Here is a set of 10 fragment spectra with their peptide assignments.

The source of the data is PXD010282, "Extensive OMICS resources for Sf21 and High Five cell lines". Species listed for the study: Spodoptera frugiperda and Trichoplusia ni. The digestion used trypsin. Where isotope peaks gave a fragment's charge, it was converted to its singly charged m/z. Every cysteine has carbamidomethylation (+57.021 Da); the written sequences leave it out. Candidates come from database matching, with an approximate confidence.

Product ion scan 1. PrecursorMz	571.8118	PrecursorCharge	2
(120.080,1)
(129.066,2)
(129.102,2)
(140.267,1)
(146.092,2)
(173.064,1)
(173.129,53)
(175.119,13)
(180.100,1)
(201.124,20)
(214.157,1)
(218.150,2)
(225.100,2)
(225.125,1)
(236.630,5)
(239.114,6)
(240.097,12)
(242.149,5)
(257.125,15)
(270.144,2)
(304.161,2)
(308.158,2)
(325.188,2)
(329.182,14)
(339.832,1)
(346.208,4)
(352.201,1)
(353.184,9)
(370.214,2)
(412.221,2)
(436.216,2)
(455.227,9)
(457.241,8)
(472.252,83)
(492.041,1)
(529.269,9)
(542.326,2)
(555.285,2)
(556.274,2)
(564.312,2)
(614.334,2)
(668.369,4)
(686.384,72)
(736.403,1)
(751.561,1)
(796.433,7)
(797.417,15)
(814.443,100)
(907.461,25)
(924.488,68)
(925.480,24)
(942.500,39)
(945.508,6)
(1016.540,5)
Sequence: SLQQLTPAER (99%)
Chemical formula: C48H83N15O17; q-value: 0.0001; From protein: Delta-1-pyrroline-5-carboxylate synthase-like (LOC113505779, A0A7E5WU82); Neutral mass: 1141.609 Da
Fragment annotation:
y7 814.443
y4 472.252
y6 686.384
y8-H2O 924.488
a2 173.129
y8 942.500
y8-NH3 925.480
b2 201.124
y7-NH3 797.417
internal QQ 257.125
b3 329.182
y1 175.119
y4-NH3 455.227
b4 457.241
y7-H2O 796.433
internal LQ 242.149
y6-H2O 668.369
y5-NH3 556.274
y2 304.161
internal TPA 270.144
y5-H2O 555.285
internal LQ-CO 214.157

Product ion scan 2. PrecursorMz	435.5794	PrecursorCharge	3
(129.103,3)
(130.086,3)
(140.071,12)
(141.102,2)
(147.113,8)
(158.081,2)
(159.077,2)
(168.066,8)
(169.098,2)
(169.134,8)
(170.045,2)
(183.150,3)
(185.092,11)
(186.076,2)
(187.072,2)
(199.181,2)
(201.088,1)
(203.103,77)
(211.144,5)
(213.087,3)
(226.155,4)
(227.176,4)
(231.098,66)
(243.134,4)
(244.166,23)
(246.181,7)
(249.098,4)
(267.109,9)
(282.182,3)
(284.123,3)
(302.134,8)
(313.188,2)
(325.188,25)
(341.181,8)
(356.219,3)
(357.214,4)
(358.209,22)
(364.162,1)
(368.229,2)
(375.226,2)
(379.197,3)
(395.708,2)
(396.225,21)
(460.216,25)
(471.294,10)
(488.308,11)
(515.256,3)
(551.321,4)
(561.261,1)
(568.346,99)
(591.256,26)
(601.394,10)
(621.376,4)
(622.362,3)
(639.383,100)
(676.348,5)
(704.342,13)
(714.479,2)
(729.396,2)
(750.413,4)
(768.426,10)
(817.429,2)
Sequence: TRSDMLLLEVK (99%)
Chemical formula: C56H101N15O18S; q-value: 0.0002; From protein: Toll-like receptor 6 (LOC113498319, A0A7E5W1D5); Neutral mass: 1303.716 Da
Fragment annotation:
b5 591.256
b4 460.216
b6 704.342
y4 488.308
y5 601.394
y1 147.113
y2 246.181
a6 676.348
y3-H2O 357.214
y1-H2O 129.103
y1-NH3 130.086
y3 375.226
b7 817.429
y6 714.479

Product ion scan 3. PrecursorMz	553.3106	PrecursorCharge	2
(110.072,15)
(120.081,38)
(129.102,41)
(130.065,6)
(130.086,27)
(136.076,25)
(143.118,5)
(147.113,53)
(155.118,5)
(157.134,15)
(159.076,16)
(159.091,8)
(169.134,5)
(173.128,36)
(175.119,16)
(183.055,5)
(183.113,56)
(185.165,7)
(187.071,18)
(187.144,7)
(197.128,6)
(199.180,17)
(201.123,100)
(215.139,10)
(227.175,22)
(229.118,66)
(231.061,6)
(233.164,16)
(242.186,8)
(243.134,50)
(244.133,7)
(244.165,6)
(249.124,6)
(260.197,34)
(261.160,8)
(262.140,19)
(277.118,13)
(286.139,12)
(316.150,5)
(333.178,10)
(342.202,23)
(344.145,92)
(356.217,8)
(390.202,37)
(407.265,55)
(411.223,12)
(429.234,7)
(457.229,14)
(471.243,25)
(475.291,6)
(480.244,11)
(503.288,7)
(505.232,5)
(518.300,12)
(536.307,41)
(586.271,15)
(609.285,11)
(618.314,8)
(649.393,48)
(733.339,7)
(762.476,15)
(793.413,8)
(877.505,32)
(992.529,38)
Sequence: LDDIIEFLK (99%)
Chemical formula: C52H84N10O16; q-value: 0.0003; Neutral mass: 1104.607 Da
Fragment annotation:
a2 201.123
b3 344.145
b2 229.118
y3 407.265
y1 147.113
internal IE 243.134
y5 649.393
y1-H2O 129.102
y4 536.307
imm. F 120.081
y8 992.529
internal IEF 390.202
y2 260.197
y7 877.505
y1-NH3 130.086
internal DIIE 471.243
internal DII 342.202
internal II 227.175
internal II-CO 199.180
internal FL-CO 233.164
y6 762.476
b4 457.229
internal EF 277.118
y4-H2O 518.300
internal IE-CO 215.139
internal FL 261.160
internal IIE 356.217
y2-H2O 242.186
a4 429.234
internal IIEF 503.288
internal EF-CO 249.124
internal DD 231.061
a3 316.150

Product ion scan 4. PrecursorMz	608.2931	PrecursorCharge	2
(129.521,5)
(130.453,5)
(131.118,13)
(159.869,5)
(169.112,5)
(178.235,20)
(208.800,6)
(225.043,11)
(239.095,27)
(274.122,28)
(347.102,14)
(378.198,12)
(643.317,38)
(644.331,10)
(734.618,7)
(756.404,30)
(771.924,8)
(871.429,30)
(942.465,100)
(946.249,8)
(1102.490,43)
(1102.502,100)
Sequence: ICADIHQSSGK (99%)
Chemical formula: C49H82N16O18S; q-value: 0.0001; From protein: Vacuolar protein sorting-associated protein 35 (LOC113494390, A0A7E5VJJ9); Neutral mass: 1214.572 Da
Fragment annotation:
y9 942.465
y10 1102.490
y6 643.317
y8 871.429
y7 756.404
b2 274.122
internal CAD 347.102
y4 378.198

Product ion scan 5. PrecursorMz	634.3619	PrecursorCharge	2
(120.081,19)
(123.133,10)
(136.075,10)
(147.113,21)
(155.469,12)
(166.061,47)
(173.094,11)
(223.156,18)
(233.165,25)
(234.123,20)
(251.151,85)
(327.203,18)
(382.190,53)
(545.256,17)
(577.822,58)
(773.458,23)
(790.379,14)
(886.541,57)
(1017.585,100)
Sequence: IHMLGSNVVAVK (90%)
Chemical formula: C56H98N16O15S; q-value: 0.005; Neutral mass: 1266.709 Da
Fragment annotation:
y10 1017.585
b2 251.151
y11++ 577.822
y9 886.541
b3 382.190
y8 773.458
y1 147.113
a2 223.156

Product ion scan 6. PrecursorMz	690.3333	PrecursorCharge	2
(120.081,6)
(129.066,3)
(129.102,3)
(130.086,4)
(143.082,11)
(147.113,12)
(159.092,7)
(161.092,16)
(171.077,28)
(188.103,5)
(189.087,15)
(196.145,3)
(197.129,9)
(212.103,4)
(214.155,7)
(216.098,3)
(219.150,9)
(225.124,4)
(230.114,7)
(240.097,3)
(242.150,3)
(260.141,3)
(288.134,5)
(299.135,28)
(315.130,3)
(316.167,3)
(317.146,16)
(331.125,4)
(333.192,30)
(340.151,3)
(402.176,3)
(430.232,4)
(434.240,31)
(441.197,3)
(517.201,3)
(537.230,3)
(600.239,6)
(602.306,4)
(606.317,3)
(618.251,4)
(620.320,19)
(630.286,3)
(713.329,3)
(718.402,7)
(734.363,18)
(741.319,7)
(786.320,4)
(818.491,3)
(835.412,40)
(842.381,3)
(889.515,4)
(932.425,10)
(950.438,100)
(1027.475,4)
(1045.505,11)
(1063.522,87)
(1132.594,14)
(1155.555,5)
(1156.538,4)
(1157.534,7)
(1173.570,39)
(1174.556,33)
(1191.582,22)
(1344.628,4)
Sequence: STQLDTNWTWK (99%)
Chemical formula: C62H90N16O20; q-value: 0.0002; Neutral mass: 1378.652 Da
Fragment annotation:
y7 950.438
y8 1063.522
y6 835.412
y9-H2O 1173.570
y9-NH3 1174.556
y3 434.240
y2 333.192
b2-H2O 171.077
b3-H2O 299.135
y9 1191.582
y4 620.320
y5 734.363
a2 161.092
b3 317.146
b2 189.087
y1 147.113
y8-H2O 1045.505
y7-H2O 932.425
imm. W 159.092
internal TQ 230.114
internal QL-CO 214.155
internal WT 288.134
internal TN-CO 188.103
b4 430.232
internal TQ-H2O 212.103
y1-NH3 130.086
internal DTN 331.125
y4-H2O 602.306
internal WT-CO 260.141
internal DTNW 517.201
internal QL 242.150
y1-H2O 129.102
internal TN 216.098
y2-NH3 316.167
internal TNW 402.176

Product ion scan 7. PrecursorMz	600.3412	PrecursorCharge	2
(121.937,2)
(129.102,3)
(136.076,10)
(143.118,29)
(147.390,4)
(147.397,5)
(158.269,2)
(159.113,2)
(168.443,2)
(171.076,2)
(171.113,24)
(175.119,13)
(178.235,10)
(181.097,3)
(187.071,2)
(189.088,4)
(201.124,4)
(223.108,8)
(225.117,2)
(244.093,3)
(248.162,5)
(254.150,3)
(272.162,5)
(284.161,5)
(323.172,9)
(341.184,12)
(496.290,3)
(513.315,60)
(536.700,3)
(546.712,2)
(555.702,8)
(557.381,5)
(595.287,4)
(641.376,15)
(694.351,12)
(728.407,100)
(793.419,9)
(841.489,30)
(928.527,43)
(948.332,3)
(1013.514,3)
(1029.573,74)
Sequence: AVTSLSQPQLR (99%)
Chemical formula: C51H90N16O17; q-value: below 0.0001; From protein: Stromal interaction molecule homolog isoform X1 (LOC113499829, A0A7E5W7H6); Neutral mass: 1198.668 Da
Fragment annotation:
y6 728.407
y9 1029.573
y4 513.315
y8 928.527
y7 841.489
a2 143.118
b2 171.113
y5 641.376
y1 175.119
b4-H2O 341.184
b3 272.162
internal TS 189.088
internal VT 201.124
y4-NH3 496.290
b3-H2O 254.150
internal TS-H2O 171.076

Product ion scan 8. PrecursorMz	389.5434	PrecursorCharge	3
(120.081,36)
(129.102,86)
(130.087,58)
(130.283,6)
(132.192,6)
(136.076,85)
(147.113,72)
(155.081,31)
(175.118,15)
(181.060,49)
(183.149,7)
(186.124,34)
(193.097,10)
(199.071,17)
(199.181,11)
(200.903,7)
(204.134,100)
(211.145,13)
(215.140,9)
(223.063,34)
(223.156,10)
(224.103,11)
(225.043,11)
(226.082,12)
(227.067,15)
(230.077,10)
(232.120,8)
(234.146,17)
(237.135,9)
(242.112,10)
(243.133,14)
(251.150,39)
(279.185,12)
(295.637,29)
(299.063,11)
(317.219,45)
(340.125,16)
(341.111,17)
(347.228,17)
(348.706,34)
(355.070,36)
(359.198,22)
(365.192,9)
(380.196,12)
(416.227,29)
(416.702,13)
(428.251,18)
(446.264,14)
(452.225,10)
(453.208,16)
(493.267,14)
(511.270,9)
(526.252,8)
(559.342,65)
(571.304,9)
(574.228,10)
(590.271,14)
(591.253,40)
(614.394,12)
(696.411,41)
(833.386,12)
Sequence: QDNLHLELGK (99%)
Chemical formula: C50H83N15O17; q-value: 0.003; From protein: Semaphorin-1A-like (LOC113496405, A0A7E5VST9); Neutral mass: 1165.608 Da
Fragment annotation:
y2 204.134
y1-H2O 129.102
y1 147.113
y5 559.342
y1-NH3 130.087
y3 317.219
y6 696.411
b5-NH3 591.253
internal LH 251.150
y2-H2O 186.124
y6++ 348.706
b5-H2O++ 295.637
y4-H2O 428.251
b3-NH3 341.111
b4-H2O 453.208
b3-H2O 340.125
b2-NH3 227.067
b5-H2O 590.271
internal LE 243.133
y4 446.264
b7-H2O++ 416.702
internal HLE 380.196
b2-H2O 226.082
b7-NH3 833.386
internal DN 230.077
internal LH-CO 223.156
y9-NH3++ 511.270
internal LE-CO 215.140
internal NLH 365.192

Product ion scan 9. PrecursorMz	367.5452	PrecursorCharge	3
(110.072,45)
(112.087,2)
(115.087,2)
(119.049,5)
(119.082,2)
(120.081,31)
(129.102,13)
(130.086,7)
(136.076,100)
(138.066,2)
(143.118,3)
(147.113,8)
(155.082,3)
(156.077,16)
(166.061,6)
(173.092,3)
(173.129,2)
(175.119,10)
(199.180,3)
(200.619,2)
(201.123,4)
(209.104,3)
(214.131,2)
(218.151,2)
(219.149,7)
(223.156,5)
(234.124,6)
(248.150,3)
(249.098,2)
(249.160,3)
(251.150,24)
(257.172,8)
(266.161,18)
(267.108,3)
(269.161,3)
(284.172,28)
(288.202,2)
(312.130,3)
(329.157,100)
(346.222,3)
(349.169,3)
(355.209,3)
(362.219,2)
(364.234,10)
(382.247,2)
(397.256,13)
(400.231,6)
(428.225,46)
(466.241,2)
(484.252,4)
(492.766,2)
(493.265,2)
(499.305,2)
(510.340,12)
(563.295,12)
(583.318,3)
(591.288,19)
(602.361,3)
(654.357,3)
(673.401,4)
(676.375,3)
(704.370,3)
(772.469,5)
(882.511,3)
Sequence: RGDVYLLHK (99%)
Chemical formula: C50H81N15O13; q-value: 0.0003; Neutral mass: 1099.614 Da
Fragment annotation:
b3 329.157
imm. Y 136.076
b4 428.225
imm. H 110.072
y2 284.172
internal LH 251.150
b5 591.288
y2-H2O 266.161
b3-H2O++ 156.077
y3 397.256
y1-H2O 129.102
y4 510.340
a5 563.295
internal LLH 364.234
y1 147.113
y1-NH3 130.086
b7-H2O++ 400.231
y6 772.469
internal LH-CO 223.156
y5 673.401
a6 676.375
b6 704.370
b3-NH3 312.130
b2 214.131
imm. R-NH3 112.087

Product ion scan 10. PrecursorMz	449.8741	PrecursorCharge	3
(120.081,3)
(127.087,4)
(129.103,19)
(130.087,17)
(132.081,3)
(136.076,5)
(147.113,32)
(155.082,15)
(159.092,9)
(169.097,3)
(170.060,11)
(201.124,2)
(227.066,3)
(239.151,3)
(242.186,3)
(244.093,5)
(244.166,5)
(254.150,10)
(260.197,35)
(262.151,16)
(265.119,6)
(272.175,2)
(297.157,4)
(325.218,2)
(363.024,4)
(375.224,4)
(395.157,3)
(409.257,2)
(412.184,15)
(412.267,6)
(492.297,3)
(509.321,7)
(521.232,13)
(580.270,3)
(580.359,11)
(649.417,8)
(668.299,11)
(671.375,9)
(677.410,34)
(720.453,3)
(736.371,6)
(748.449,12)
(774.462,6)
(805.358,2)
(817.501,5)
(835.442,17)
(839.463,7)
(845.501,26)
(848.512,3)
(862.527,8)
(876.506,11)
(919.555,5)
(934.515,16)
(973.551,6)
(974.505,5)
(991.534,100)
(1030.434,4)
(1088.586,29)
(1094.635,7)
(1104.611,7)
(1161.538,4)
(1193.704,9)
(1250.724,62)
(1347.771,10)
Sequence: WLENHFGSDSR (90%)
Chemical formula: C59H82N18O19; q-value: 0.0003; From protein: Serine/arginine repetitive matrix protein 1 isoform X1 (LOC113498998, A0A7E5W3A4); Neutral mass: 1346.600 Da
Fragment annotation:
y2 262.151
y5 521.232
y6 668.299
imm. W 159.092
y10 1161.538
y9-H2O 1030.434
imm. F 120.081
a2 272.175
y7 805.358